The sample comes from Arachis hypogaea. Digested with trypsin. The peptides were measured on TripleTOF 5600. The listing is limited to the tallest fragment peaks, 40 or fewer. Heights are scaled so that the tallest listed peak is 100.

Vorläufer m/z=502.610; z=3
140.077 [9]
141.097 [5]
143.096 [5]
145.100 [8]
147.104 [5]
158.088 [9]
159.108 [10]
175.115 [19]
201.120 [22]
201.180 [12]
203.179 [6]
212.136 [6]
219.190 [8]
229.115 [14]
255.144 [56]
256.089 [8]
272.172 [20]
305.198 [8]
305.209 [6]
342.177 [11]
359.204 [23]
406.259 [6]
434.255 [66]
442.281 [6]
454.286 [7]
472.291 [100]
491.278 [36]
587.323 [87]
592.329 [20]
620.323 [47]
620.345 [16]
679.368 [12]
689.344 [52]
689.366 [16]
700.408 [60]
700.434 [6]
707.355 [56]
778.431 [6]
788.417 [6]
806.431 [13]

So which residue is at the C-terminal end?
That is arginine (R).

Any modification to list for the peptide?
Yep: an iTRAQ 8-plex tag on the N-terminus.

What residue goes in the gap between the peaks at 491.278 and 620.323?
The separation is 129.045, consistent with glutamate (E) at residue mass 129.043.

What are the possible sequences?
[+304.2054]-EGESVLDLSPR
Probability: 99%

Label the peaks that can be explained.
272.172 [y2], 359.204 [y3], 472.291 [y4], 587.323 [y5], 700.408 [y6], 434.255 [b1], 491.278 [b2], 620.323 [b3], 707.355 [b4], 806.431 [b5], 255.144 [y2-NH3], 342.177 [y3-NH3], 454.286 [y4-H2O], 689.344 [b4-H2O], 788.417 [b5-H2O], 406.259 [a1], 592.329 [a3], 778.431 [a5]

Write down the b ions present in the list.
b1, b2, b3, b4 and b5.